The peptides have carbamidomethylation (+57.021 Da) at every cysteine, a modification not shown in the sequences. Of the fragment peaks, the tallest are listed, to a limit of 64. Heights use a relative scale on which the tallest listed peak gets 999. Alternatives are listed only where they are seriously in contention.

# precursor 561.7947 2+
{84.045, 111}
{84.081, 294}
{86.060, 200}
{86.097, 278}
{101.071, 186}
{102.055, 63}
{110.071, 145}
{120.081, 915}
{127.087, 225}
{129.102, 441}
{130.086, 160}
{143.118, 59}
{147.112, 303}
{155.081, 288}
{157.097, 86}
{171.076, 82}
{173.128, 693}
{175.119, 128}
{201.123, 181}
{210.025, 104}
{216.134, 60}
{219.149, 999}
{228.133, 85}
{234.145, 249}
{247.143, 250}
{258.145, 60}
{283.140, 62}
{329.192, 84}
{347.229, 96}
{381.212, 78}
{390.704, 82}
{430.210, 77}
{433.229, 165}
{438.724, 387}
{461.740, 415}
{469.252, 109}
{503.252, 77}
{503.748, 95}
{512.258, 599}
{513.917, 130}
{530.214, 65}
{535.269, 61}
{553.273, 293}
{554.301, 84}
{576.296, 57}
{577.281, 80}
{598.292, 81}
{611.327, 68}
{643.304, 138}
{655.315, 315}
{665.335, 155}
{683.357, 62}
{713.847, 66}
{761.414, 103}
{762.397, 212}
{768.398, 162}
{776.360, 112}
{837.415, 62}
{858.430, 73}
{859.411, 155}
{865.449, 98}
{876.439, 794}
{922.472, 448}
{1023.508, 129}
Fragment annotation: 147.112 -> y1 +K, 234.145 -> y2 +S, 347.229 -> y3 +I, 576.296 -> y5 +DN, 761.414 -> y7 +GK, 381.212 -> y7++, 876.439 -> y8 +N[Deamidated], 438.724 -> y8++, 1023.508 -> y9 +F, 512.258 -> y9++, 247.143 -> b2 +VF, 776.360 -> b7, 129.102 -> y1-H2O, 130.086 -> y1-NH3, 216.134 -> y2-H2O, 858.430 -> y8-H2O, 859.411 -> y8-NH3, 430.210 -> y8-NH3++, 503.252 -> y9-H2O++, 503.748 -> y9-NH3++, 219.149 -> a2, 173.128 -> internal IS-CO, 201.123 -> internal IS, 228.133 -> internal NI, 84.081 -> imm. K-NH3, 86.097 -> imm. L/I, 120.081 -> imm. F
Proposed peptide: VFN[Deamidated]GKDNISK [fair, 65%] / VFNGKDN[Deamidated]ISK [speculative, 35%]
Too few site-determining ions to place the modification firmly.
Protein match: Platelet glycoprotein 4 (CD36, P16671)
Protein positions: 214-223
Species: Homo sapiens

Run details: Origin (species): Homo sapiens. Recorded for this sample: material: lung tissue; clinical group: adjacent non-malignant lung tissue; method: nanoLC-MS/MS, Q Exactive Plus, data-dependent, label-free. The digestion used trypsin. Fragmentation by HCD.